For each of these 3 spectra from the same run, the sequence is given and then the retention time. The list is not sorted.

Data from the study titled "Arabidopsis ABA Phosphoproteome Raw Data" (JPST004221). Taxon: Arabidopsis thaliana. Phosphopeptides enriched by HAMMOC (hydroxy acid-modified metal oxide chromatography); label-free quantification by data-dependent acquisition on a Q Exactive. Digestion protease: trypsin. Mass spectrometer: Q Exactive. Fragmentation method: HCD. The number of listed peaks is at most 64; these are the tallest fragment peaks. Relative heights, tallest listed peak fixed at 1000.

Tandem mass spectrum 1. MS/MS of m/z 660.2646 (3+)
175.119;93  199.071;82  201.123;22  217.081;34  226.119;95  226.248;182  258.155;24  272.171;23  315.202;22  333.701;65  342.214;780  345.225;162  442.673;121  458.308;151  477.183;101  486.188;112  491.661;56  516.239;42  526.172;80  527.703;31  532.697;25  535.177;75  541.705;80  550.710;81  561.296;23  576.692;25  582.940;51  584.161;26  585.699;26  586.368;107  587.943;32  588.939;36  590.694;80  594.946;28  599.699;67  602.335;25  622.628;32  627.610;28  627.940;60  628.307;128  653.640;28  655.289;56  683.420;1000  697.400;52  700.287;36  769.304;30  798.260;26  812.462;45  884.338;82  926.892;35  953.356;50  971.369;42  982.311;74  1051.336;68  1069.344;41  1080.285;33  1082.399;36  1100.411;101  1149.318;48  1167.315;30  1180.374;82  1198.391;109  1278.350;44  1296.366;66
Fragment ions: 175.119 is y1 +R, 345.225 is y3 +GL, 458.308 is y4 +L, 586.368 is y5 +Q, 683.420 is y6 +P, 342.214 is y6²⁺, 812.462 is y7 +E, 258.155 is b2 +TR, 516.239 is b4 +EE, 798.260 is b6 +S[Phospho]D, 1080.285 is b8 +S[Phospho]D, 1167.315 is b9 +S, 584.161 is b9²⁺, 1296.366 is b10 +E, 333.701 is y6-NH3²⁺, 700.287 is b6-H3PO4, 982.311 is b8-H3PO4, 491.661 is b8-H3PO4²⁺, 1069.344 is b9-H3PO4, 1149.318 is b9-H2O, 535.177 is b9-H3PO4²⁺, 1198.391 is b10-H3PO4, 1278.350 is b10-H2O, 599.699 is b10-H3PO4²⁺, 627.610 is parent-H3PO4³⁺, 199.071 is internal SE-H2O, 217.081 is internal SE, 226.119 is internal PQ, 627.940 is parent-H3PO4³⁺ 13C
Proposed peptide: TREES[Phospho]DS[Phospho]DSEPQLGLR (0.98)
RT: 52.2 min

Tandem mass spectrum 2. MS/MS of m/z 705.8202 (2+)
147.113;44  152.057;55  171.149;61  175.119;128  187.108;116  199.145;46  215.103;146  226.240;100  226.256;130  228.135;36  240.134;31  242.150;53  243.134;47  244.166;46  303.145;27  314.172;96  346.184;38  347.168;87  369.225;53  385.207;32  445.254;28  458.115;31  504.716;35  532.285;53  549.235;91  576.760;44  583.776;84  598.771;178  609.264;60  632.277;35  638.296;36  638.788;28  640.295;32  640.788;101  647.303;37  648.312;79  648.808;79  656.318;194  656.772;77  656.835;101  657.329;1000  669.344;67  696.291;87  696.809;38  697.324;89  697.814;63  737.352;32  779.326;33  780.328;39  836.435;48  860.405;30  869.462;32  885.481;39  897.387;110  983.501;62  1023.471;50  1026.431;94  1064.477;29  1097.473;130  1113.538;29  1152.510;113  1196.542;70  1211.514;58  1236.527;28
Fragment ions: 175.119 is y1 +R, 347.168 is y3 +GD, 609.264 is y5 +FD, 737.352 is y6 +K, 897.387 is y7 +C[Carbamidomethyl], 1026.431 is y8 +E, 1097.473 is y9 +A, 549.235 is y9²⁺, 1196.542 is y10 +V, 598.771 is y10²⁺, 648.312 is y11²⁺ +V, 215.103 is b2 +DV, 314.172 is b3 +V, 385.207 is b4 +A, 1064.477 is b9, 1236.527 is b11 +GD, 504.716 is y8-H2O²⁺, 187.108 is a2, 696.809 is parent-H2O²⁺, 648.808 is y11²⁺ 13C
Proposed peptide: DVVAEC[Carbamidomethyl]KFDGDR (0.99)
RT: 36.0 min

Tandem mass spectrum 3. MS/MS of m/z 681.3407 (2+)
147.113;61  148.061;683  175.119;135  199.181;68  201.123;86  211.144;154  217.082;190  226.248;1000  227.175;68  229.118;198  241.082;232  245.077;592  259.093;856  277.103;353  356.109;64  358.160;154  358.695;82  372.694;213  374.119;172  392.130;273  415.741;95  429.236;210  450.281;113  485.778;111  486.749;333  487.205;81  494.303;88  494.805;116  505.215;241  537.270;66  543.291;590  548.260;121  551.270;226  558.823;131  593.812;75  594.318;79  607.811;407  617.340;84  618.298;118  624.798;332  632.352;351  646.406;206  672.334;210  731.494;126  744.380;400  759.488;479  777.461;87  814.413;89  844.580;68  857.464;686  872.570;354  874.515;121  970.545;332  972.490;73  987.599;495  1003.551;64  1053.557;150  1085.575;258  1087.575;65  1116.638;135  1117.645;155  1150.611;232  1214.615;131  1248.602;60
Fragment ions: 148.061 is y1 +E, 277.103 is y2 +E, 392.130 is y3 +D, 505.215 is y4 +L, 618.298 is y5 +I, 814.413 is y7 +PV, 624.798 is y10²⁺ +PT[Phospho]R, 211.144 is b2 +IP, 548.260 is b4 +T[Phospho]R, 744.380 is b6 +PV, 372.694 is b6²⁺, 857.464 is b7 +I, 429.236 is b7²⁺, 970.545 is b8 +L, 485.778 is b8²⁺, 1085.575 is b9 +D, 543.291 is b9²⁺, 1214.615 is b10 +E, 607.811 is b10²⁺, 259.093 is y2-H2O, 374.119 is y3-H2O, 487.205 is y4-H2O, 1053.557 is y9-H3PO4, 1150.611 is y10-H3PO4, 450.281 is b4-H3PO4, 646.406 is b6-H3PO4, 759.488 is b7-H3PO4, 872.570 is b8-H3PO4, 987.599 is b9-H3PO4, 494.303 is b9-H3PO4²⁺, 1116.638 is b10-H3PO4, 558.823 is b10-H3PO4²⁺, 632.352 is parent-H3PO4²⁺, 672.334 is parent-H2O²⁺, 199.181 is internal IL-CO, 201.123 is internal LD-CO, 217.082 is internal DE-CO, 227.175 is internal IL, 229.118 is internal LD, 245.077 is internal DE, 358.160 is internal LDE, 1117.645 is b10-H3PO4 13C
Proposed peptide: IPT[Phospho]RPVILDEE (0.99)
RT: 80.9 min